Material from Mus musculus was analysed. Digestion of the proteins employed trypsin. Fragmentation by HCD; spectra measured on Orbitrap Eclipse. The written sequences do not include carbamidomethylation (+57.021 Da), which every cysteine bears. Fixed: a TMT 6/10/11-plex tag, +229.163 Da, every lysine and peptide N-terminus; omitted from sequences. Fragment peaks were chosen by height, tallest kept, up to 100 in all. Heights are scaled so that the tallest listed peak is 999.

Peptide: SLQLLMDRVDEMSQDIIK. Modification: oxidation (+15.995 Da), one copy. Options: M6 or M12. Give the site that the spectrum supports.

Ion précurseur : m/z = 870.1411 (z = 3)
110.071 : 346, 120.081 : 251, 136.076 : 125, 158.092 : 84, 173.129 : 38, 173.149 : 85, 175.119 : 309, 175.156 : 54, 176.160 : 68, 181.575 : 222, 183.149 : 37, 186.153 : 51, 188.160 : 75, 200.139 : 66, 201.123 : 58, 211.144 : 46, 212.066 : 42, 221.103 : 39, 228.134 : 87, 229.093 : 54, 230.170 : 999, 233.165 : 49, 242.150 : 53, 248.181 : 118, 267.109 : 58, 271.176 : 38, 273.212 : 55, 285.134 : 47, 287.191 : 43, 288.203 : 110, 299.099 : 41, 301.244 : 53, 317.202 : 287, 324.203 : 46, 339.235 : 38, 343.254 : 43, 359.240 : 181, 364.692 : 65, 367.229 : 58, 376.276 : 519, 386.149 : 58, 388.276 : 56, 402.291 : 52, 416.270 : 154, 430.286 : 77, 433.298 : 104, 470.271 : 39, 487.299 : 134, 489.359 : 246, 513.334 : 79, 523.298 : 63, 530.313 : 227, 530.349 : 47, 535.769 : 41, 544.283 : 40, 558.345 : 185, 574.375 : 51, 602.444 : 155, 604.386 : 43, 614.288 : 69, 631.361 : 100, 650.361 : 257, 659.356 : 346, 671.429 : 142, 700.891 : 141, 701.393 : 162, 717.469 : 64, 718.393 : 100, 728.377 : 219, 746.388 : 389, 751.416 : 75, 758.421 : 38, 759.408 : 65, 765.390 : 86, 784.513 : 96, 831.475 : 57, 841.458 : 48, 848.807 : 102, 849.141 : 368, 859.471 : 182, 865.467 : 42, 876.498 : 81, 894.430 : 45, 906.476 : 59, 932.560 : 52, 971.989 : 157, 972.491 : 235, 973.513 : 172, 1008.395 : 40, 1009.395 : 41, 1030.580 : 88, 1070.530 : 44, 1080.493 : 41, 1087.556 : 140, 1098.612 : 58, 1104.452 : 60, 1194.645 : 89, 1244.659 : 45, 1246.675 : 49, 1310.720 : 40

Ion(s) b(10)++ at 700.891 and b(7) at 1030.580: match for M12, no match for M6. The site is M12, and the peptide is written SLQLLMDRVDEM(+15.99)SQDIIK.

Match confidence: secure, 99%
Annotation: 230.170 = whole tag, 317.202 = b(1), 359.240 = y(4)++, 376.276 = y(1), 402.291 = a(2), 430.286 = b(2), 489.359 = y(2), 530.349 = a(3), 558.345 = b(3), 602.444 = y(3), 671.429 = b(4), 700.891 = b(10)++, 701.393 = b(10)++ isotope, 717.469 = y(4), 784.513 = b(5), 848.807 = precursor-CH4SO+++, 932.560 = y(6), 1030.580 = b(7)